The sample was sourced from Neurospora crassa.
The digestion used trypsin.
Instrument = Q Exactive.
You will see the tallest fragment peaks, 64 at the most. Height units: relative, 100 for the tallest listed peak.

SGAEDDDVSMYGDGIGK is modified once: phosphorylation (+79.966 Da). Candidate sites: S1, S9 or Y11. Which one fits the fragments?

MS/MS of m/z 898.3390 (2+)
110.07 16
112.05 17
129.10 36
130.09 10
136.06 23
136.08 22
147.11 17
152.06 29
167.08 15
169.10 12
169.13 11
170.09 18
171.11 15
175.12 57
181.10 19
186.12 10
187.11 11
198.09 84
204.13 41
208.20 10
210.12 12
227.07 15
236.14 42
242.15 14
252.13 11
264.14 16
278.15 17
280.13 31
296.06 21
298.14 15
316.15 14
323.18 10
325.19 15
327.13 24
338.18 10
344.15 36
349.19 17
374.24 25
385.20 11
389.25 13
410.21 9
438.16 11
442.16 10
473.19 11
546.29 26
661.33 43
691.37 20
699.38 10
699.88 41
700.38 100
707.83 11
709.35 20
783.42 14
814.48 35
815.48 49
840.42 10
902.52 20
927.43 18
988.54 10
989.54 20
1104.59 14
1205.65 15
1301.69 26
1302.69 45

The site turns out to be S1: S[Phospho]GAEDDDVSMYGDGIGK. b3+ at 296.06 and y9+ at 927.43: consistent with S1, not with S9. S1, not Y11, is consistent with b3+ at 296.06, y7+ at 709.35 and y9+ at 927.43.

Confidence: near certain
Marked peaks: {"y1+ +K": 147.11, "y2+ +G": 204.13, "y4+ +GI": 374.24, "y6+ +GD": 546.29, "y7+ +Y": 709.35, "y9+ +SM": 927.43, "b3+ +S[Phospho]GA": 296.06, "y1-H2O+": 129.10, "y1-NH3+": 130.09, "y2-H2O+": 186.12, "y2-NH3+": 187.11, "b3-H3PO4+": 198.09, "b4-H3PO4+": 327.13, "b5-H3PO4+": 442.16, "immonium Y": 136.08}